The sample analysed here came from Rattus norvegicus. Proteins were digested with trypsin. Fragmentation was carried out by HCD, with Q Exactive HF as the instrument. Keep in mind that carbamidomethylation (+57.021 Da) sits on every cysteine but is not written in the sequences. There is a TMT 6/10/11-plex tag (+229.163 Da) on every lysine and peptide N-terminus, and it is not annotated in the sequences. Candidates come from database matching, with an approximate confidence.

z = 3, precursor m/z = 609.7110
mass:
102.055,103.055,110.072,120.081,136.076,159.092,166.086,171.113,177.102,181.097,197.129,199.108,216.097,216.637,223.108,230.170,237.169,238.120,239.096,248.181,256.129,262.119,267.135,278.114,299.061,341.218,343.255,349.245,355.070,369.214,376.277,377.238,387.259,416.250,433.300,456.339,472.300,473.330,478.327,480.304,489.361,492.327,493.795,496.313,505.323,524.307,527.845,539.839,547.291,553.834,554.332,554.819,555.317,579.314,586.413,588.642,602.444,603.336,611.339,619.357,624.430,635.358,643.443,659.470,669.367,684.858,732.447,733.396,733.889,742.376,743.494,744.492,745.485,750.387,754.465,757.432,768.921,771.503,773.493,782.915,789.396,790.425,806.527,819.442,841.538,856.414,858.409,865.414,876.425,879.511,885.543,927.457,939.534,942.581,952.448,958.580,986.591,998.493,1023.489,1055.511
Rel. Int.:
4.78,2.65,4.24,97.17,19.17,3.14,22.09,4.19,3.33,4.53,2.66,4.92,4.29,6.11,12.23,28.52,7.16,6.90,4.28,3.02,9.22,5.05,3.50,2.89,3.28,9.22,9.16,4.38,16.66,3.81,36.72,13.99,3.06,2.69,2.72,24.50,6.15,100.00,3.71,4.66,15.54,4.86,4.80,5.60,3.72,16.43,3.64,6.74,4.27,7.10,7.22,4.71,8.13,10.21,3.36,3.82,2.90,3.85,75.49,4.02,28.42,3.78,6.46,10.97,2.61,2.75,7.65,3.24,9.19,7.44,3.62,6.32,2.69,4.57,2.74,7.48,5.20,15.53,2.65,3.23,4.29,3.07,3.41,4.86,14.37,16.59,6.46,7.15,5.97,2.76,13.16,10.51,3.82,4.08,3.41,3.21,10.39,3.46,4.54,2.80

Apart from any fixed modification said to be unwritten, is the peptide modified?
No, there is none to report.

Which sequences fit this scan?
LLPAFNTPTGIPK
P(correct): 99%

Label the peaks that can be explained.
immonium F 120.081, intact tag 230.170, y2^2+ 237.169, internal PTG-18 238.120, internal PTG 256.129, b1 343.255, internal PTGI 369.214, y1 376.277, b2 456.339, y2 473.330, y3 586.413, b4 624.430, b5 771.503, y6 841.538, b6 885.543, y7 942.581, b7 986.591

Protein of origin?
alpha-1,2-Mannosidase (Man1c1, A0A8I5ZVG8), residues 286 to 298.